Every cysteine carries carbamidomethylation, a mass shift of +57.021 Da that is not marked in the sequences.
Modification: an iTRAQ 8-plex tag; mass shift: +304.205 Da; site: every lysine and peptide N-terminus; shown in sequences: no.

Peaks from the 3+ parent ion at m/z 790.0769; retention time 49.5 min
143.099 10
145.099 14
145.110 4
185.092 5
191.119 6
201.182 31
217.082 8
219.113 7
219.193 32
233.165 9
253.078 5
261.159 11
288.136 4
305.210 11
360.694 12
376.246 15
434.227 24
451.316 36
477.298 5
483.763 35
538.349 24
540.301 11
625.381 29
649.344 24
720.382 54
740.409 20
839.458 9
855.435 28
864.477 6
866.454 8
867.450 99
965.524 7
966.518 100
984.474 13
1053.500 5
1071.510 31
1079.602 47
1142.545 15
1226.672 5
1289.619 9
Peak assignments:
ion	m/z
y1	451.316
y2	538.349
y3	625.381
y4	740.409
y5	855.435
y6	984.474
y7	1071.510
y8	1142.545
y9	1289.619
b1	376.246
b2	477.298
b4	649.344
b5	720.382
b6	867.450
b7	966.518
b8	1079.602
b9	1226.672
y7-H2O	1053.500
a6	839.458
internal-AF-CO	191.119
internal-SE	217.082
internal-AF	219.113
internal-LF-CO	233.165
internal-LF	261.159
intact tag	305.210
Likeliest peptide: ATGDAFVLFASEDDSSK [high, 99%]
Modifications: only the fixed ones
Elemental formula: C90[13C]14H162N24[15N]2O36
Theoretical neutral mass: 2367.2055 Da
Species: Penaeus vannamei
Order not shown by the fragments: G3-D4

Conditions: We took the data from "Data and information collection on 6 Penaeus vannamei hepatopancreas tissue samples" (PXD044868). In terms of species, the sample is from Penaeus vannamei. The sample: material: hepatopancreas; treatment: white spot syndrome virus infection; time: 12 h post infection. The digesting enzyme was trypsin. MS instrument: Q Exactive HF.